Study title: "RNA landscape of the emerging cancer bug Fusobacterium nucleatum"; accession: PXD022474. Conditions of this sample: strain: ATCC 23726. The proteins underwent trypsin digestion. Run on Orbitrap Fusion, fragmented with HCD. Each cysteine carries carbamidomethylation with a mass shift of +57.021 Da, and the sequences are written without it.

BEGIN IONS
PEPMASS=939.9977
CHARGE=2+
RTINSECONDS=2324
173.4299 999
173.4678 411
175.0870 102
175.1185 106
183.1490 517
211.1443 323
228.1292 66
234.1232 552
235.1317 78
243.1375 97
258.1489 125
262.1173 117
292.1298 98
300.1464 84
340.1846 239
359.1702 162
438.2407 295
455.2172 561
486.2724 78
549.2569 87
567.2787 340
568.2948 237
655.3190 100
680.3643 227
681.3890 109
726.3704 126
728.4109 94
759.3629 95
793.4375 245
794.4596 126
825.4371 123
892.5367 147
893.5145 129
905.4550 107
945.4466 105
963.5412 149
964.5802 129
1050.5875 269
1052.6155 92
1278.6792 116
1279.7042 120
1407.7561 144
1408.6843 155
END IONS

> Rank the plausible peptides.
NFPLEDLSAVLIEYQK
Match probability: 99%

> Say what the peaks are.
234.1232 a2, 258.1489 y2-NH3, 262.1173 b2, 340.1846 internal-PLE, 359.1702 b3, 438.2407 y3, 455.2172 internal-PLED, 549.2569 y4-H2O, 567.2787 y4, 568.2948 internal-PLEDL, 680.3643 y5, 793.4375 y6, 963.5412 y8, 1050.5875 y9, 1278.6792 y11, 1407.7561 y12

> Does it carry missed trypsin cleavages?
Count: 0.

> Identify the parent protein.
Probable dual-specificity RNA methyltransferase RlmN (rlmN, Q8RFZ9), residues 244 to 259.

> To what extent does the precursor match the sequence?
The m/z should be 939.9960 in theory, so the error is +1.8 ppm.

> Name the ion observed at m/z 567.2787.
m/z 567.2787 corresponds to y4, i.e. the last 4 residues (EYQK), charge 1+.